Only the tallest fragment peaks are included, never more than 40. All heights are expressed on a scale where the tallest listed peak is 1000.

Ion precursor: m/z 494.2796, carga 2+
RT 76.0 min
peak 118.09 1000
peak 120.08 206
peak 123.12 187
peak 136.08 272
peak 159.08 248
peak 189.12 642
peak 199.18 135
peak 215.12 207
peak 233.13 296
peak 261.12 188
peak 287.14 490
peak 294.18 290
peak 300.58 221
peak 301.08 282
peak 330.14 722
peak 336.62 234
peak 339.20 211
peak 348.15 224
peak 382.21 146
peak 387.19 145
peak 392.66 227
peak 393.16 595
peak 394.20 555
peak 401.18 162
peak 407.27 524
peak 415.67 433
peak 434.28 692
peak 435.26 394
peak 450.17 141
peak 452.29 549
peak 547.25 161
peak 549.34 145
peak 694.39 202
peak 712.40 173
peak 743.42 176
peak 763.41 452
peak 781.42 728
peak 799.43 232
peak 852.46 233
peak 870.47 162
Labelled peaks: 118.09 -> y1, 781.42 -> b7-H2O, 330.14 -> int PYS-H2O, 434.28 -> b4-H2O, 189.12 -> y2, 452.29 -> b4, 435.26 -> b4-NH3, 233.13 -> int PY-CO, 136.08 -> Imm-Y, 159.08 -> int SA, 852.46 -> b8-H2O, 799.43 -> b7, 348.15 -> int PYS, 339.20 -> b3, 694.39 -> b6-H2O, 261.12 -> int PY, 712.40 -> b6, 870.47 -> b8, 549.34 -> b5
Likeliest peptide: QPLLPYSAV
Chance of being right: 99%
Runners-up: none found
Chemical formula: C47H74N10O13
Precursor error: +1.0 ppm
Intensity explained: 55%
Bonds covered: 6 of 8
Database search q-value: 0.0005
Protein: Coiled-coil domain-containing protein 71 (CCDC71, Q8IV32)
Location: 459-467
Neutral mass: 986.545 Da
Residues the ladder does not order: Q1-L3

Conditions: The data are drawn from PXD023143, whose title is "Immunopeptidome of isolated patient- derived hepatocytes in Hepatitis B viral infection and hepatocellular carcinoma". Species of origin: Homo sapiens. Sample conditions: extract: HLA-I bound peptides (immunoprecipitation). The spectra come from peptides that were not subjected to protease digestion. Fragmentation was carried out by HCD, with Orbitrap Fusion Lumos as the instrument.